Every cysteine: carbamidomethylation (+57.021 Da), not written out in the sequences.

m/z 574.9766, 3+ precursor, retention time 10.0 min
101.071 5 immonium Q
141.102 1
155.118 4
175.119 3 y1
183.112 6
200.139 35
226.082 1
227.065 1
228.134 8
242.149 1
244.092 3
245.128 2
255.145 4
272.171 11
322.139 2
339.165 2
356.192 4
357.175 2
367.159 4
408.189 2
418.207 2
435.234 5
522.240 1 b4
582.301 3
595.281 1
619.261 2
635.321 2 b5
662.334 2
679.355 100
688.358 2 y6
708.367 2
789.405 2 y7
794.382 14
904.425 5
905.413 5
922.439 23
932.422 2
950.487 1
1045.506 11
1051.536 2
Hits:
#1 HQQQLLSVTAELEAR | probable
Elemental formula: C73H123N23O25
Theoretical neutral mass: 1721.9060 Da
Error: +1.1 ppm
Measured neutral mass: 1721.908 Da

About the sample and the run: Proteins were proteolysed with trypsin. Measurements were performed with Orbitrap Fusion Lumos as the instrument.